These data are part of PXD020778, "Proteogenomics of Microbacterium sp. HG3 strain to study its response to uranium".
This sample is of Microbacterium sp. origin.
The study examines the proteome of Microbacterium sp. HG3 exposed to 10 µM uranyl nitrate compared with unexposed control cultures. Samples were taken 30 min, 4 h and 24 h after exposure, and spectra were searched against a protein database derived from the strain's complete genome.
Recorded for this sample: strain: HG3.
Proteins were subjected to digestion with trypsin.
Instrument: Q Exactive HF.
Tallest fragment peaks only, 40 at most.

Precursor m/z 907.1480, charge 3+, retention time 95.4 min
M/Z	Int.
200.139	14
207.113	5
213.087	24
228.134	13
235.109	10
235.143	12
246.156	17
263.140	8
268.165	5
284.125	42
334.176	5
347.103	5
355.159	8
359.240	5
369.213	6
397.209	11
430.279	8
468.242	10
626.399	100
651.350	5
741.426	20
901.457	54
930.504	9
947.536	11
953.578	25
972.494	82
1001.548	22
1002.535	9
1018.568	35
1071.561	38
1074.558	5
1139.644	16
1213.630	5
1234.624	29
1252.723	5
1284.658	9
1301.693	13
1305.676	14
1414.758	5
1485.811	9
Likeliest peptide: QVVEAIHGLAPDAIAYVAC(cam)DPVALAR
ID confidence: 99%
Modified residues: carbamidomethylation on C19
Formula: C121H195N33O36S
Error: +2.1 ppm
Explained intensity: 89%
Observed mass: 2718.422 Da
Annotated peaks:
y2: 246.156
y3: 359.240
y4: 430.279
y6: 626.399
y7: 741.426
y8: 901.457
y9: 972.494
y10: 1071.561
y11: 1234.624
b2: 228.134
b9: 947.536
b10: 1018.568
b13: 1301.693
b13^2+: 651.350
b14: 1414.758
b15: 1485.811
b9-NH3: 930.504
b10-NH3: 1001.548
b12-NH3: 1213.630
b13-NH3: 1284.658
a2: 200.139
int. AY-CO: 207.113
int. PD: 213.087
int. AY: 235.109
int. YV-CO: 235.143
int. YV: 263.140
int. PVA: 268.165
int. APD: 284.125
int. AYV: 334.176
int. AC(cam)D: 347.103
int. APDA: 355.159
int. LAPD: 397.209
int. PDAIA: 468.242